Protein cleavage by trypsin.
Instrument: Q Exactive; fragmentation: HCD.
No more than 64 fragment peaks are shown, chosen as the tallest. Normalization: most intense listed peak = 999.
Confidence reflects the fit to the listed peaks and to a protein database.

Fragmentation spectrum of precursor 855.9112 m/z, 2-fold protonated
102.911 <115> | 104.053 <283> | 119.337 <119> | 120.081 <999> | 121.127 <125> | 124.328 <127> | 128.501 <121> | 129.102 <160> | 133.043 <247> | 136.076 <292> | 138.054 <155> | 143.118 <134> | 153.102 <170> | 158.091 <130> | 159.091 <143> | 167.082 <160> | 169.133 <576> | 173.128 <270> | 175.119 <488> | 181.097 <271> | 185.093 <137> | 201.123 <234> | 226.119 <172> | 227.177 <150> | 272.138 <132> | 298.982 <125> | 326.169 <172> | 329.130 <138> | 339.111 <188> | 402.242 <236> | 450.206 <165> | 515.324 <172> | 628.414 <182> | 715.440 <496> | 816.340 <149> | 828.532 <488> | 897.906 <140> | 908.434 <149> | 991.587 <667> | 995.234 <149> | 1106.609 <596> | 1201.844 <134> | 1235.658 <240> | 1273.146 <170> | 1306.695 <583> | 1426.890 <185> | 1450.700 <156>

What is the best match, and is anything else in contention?
M[Oxidation]PC[Carbamidomethyl]AEDYLSLILNR - near certain

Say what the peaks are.
mz,ion
991.587,y8
1106.609,y9
1306.695,y11
715.440,y6
175.119,y1
828.532,y7
136.076,immonium Y
104.053,immonium M
181.097,b2-64
173.128,int(LS-28)
133.043,immonium C(cam)
1235.658,y10
402.242,y3
201.123,int(LS)
628.414,y5
515.324,y4
272.138,y2-17
158.091,y1-17

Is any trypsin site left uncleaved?
It has none.

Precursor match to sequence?
Theory gives m/z 855.9131; the error is then -2.2 ppm.

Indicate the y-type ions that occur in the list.
y1, y3, y4, y5, y6, y7, y8, y9, y10 and y11.

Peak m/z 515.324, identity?
The signal at m/z 515.324 corresponds to y4, namely the last 4 residues (ILNR), charge 1+.